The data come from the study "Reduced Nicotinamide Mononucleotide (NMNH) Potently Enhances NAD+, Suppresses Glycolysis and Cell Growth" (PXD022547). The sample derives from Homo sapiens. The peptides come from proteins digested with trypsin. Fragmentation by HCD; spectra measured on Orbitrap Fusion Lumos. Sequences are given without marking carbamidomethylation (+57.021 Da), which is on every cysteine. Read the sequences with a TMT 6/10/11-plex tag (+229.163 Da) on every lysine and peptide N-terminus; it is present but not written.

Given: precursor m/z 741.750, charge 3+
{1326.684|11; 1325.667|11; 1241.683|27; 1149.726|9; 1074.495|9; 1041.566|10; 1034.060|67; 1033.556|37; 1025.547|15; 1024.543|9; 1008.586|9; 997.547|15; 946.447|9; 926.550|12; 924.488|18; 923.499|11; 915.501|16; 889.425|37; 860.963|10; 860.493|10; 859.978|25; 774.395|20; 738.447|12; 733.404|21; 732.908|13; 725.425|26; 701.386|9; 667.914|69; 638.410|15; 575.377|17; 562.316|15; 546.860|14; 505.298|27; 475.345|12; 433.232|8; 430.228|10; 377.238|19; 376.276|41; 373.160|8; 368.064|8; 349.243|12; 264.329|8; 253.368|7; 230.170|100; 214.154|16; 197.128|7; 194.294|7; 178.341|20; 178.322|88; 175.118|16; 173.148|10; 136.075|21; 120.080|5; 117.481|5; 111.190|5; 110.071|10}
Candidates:
1) FQGPDN(deam)GQGPKYVK	99%
Mods: deamidation on N6 | Matched intensity: 50% | Bond coverage: 11 of 13 | Organism: Homo sapiens | Precursor neutral mass: 2222.228 Da
What each peak is: 120.080 imm(F) | 136.075 imm(Y) | 230.170 intact tag | 349.243 a1 | 376.276 y1 | 377.238 b1 | 475.345 y2 | 505.298 b2 | 546.860 y5 2+ | 562.316 b3 | 575.377 y6 2+ | 638.410 y3 | 667.914 y8 2+ | 725.425 y9 2+ | 774.395 b5 | 859.978 y12 2+ | 889.425 b6 | 915.501 y13-NH3 2+ | 924.488 b13 2+ | 946.447 b7 | 1074.495 b8 | 1149.726 y6